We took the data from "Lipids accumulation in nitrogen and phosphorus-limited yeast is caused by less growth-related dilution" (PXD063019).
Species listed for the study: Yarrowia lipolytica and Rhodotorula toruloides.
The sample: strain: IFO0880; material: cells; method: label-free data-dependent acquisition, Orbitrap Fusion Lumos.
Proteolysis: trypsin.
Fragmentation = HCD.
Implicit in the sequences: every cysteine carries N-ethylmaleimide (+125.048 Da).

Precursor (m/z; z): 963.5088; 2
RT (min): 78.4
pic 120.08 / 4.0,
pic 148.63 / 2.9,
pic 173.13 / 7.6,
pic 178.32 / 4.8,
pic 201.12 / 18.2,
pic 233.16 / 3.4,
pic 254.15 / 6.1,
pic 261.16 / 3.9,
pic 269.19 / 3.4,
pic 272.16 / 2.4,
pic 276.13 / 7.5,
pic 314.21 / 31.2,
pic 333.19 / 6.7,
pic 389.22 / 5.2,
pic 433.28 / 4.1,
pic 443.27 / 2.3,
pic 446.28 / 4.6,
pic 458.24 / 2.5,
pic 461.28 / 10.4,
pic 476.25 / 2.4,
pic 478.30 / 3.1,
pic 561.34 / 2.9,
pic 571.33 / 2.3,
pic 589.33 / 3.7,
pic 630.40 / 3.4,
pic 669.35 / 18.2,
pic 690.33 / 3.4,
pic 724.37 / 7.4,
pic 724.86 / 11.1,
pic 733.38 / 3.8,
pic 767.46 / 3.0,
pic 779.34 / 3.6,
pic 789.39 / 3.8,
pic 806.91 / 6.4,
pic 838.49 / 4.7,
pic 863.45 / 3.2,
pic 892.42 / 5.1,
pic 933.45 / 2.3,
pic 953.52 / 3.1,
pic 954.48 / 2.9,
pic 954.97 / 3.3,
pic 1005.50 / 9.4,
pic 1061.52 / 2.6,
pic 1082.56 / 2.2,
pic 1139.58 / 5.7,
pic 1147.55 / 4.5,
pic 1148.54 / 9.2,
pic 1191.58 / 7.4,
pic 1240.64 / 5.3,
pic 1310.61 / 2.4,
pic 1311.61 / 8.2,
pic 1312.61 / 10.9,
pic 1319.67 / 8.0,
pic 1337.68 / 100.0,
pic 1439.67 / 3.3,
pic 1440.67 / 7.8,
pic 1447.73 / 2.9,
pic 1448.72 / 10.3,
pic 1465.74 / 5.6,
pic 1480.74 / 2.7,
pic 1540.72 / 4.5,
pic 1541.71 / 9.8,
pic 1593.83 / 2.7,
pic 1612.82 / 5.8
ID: SLLFQPTGEDAHALLWK - 99%
Modified residues: none; Theoretical neutral mass: 1925.0047 Da; Precursor mass error: -0.9 ppm; Intensity explained: 72%; Bonds covered: 13 of 16
What each peak is:
pic 120.08 / 4.0 [Imm-F],
pic 148.63 / 2.9 [unassigned],
pic 173.13 / 7.6 [a2],
pic 178.32 / 4.8 [unassigned],
pic 201.12 / 18.2 [b2],
pic 233.16 / 3.4 [LF-CO internal],
pic 254.15 / 6.1 [unassigned],
pic 261.16 / 3.9 [LF internal],
pic 269.19 / 3.4 [unassigned],
pic 272.16 / 2.4 [unassigned],
pic 276.13 / 7.5 [FQ internal],
pic 314.21 / 31.2 [b3],
pic 333.19 / 6.7 [y2],
pic 389.22 / 5.2 [LFQ internal],
pic 433.28 / 4.1 [a4],
pic 443.27 / 2.3 [b4-H2O],
pic 446.28 / 4.6 [y3],
pic 458.24 / 2.5 [unassigned],
pic 461.28 / 10.4 [b4],
pic 476.25 / 2.4 [unassigned],
pic 478.30 / 3.1 [unassigned],
pic 561.34 / 2.9 [a5],
pic 571.33 / 2.3 [b5-H2O],
pic 589.33 / 3.7 [b5],
pic 630.40 / 3.4 [y5],
pic 669.35 / 18.2 [y12^2+],
pic 690.33 / 3.4 [unassigned],
pic 724.37 / 7.4 [y13-H2O^2+],
pic 724.86 / 11.1 [y13-NH3^2+],
pic 733.38 / 3.8 [y13^2+],
pic 767.46 / 3.0 [y6],
pic 779.34 / 3.6 [unassigned],
pic 789.39 / 3.8 [unassigned],
pic 806.91 / 6.4 [y14^2+],
pic 838.49 / 4.7 [y7],
pic 863.45 / 3.2 [y15^2+],
pic 892.42 / 5.1 [unassigned],
pic 933.45 / 2.3 [unassigned],
pic 953.52 / 3.1 [y8],
pic 954.48 / 2.9 [unassigned],
pic 954.97 / 3.3 [unassigned],
pic 1005.50 / 9.4 [unassigned],
pic 1061.52 / 2.6 [unassigned],
pic 1082.56 / 2.2 [y9],
pic 1139.58 / 5.7 [y10],
pic 1147.55 / 4.5 [unassigned],
pic 1148.54 / 9.2 [unassigned],
pic 1191.58 / 7.4 [unassigned],
pic 1240.64 / 5.3 [y11],
pic 1310.61 / 2.4 [unassigned],
pic 1311.61 / 8.2 [unassigned],
pic 1312.61 / 10.9 [unassigned],
pic 1319.67 / 8.0 [y12-H2O],
pic 1337.68 / 100.0 [y12],
pic 1439.67 / 3.3 [unassigned],
pic 1440.67 / 7.8 [unassigned],
pic 1447.73 / 2.9 [y13-H2O],
pic 1448.72 / 10.3 [y13-NH3],
pic 1465.74 / 5.6 [y13],
pic 1480.74 / 2.7 [b14],
pic 1540.72 / 4.5 [unassigned],
pic 1541.71 / 9.8 [unassigned],
pic 1593.83 / 2.7 [b15],
pic 1612.82 / 5.8 [y14]